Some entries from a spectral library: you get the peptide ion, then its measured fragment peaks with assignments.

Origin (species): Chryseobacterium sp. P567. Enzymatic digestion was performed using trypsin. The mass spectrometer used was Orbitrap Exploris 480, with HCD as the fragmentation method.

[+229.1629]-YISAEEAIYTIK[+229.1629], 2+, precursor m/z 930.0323
    (110.071, 9)
    (120.081, 8)
    (136.076, 8) (Imm-Y)
    (173.150, 4)
    (202.066, 5)
    (202.078, 100)
    (213.087, 4)
    (225.166, 4)
    (230.170, 54) (whole tag)
    (248.181, 5)
    (365.239, 9) (a1)
    (376.276, 34) (y1)
    (393.234, 18) (b1)
    (478.324, 4) (a2)
    (489.361, 7) (y2)
    (506.318, 16) (b2)
    (590.406, 13) (y3)
    (631.343, 4)
    (663.290, 4)
    (664.389, 8) (b4)
    (732.391, 12)
    (753.469, 15) (y4)
    (759.891, 6)
    (793.429, 7) (b5)
    (866.551, 4) (y5)
    (921.027, 5) (precursor-H2O++)
    (922.475, 13) (b6)
    (937.593, 8) (y6)
    (958.486, 5)
    (993.506, 18) (b7)
    (1066.638, 5) (y7)
    (1090.535, 7)
    (1106.593, 15) (b8)
    (1352.703, 5) (b10-H2O)
    (1353.747, 9) (y10)
    (1466.835, 7) (y11)
    (1629.918, 4)
    (1702.920, 6)
    (1703.935, 8)
    (1704.939, 10)
Probability correct: 99%

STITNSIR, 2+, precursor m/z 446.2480
    (110.071, 3)
    (116.070, 34)
    (143.081, 22)
    (158.092, 3) (y1-NH3)
    (161.092, 23) (a2)
    (171.076, 9) (b2-H2O)
    (173.128, 4) (internal SI-CO)
    (175.119, 23) (y1)
    (187.144, 16) (internal TI-CO)
    (189.087, 23) (b2)
    (197.128, 5) (internal TI-H2O)
    (201.124, 2) (internal SI)
    (202.078, 36)
    (215.139, 7) (internal TI)
    (216.097, 5) (internal TN)
    (230.170, 9)
    (256.166, 2)
    (271.176, 4) (y2-NH3)
    (284.161, 5) (b3-H2O)
    (285.119, 3) (internal TNS-H2O)
    (288.203, 4) (y2)
    (303.130, 4) (internal TNS)
    (345.218, 4)
    (358.207, 5) (y3-NH3)
    (375.235, 7) (y3)
    (376.274, 4)
    (398.203, 3)
    (418.269, 6)
    (459.268, 2)
    (472.251, 5) (y4-NH3)
    (489.278, 24) (y4)
    (502.290, 2)
    (546.299, 6)
    (572.313, 3) (y5-H2O)
    (573.299, 5) (y5-NH3)
    (590.326, 100) (y5)
    (606.336, 4)
    (685.399, 4) (y6-H2O)
    (686.385, 2) (y6-NH3)
    (703.409, 50) (y6)
Probability correct: 99%

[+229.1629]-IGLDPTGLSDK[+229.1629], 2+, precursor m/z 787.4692
    (202.078, 26)
    (230.170, 100) (whole tag)
    (315.259, 15) (a1)
    (343.254, 21) (b1)
    (349.244, 11)
    (376.276, 41) (y1)
    (377.238, 24)
    (400.276, 10) (b2)
    (472.297, 10)
    (474.302, 11)
    (513.360, 8) (b3)
    (540.301, 15)
    (577.271, 9)
    (577.319, 9)
    (578.328, 11)
    (587.387, 10)
    (588.390, 14)
    (628.386, 78) (b4)
    (658.424, 13)
    (659.428, 31)
    (664.341, 8)
    (676.453, 16)
    (681.413, 28)
    (687.371, 9)
    (704.396, 17)
    (748.437, 8) (y5)
    (755.422, 35)
    (759.493, 9)
    (778.440, 14)
    (796.441, 14)
    (805.382, 18)
    (892.460, 17)
    (893.463, 19)
    (904.453, 12)
    (946.539, 64) (y7)
    (1198.649, 10) (b10)
    (1231.678, 12) (y10)
    (1415.755, 8)
    (1416.757, 19)
    (1419.783, 17)
Probability correct: 90%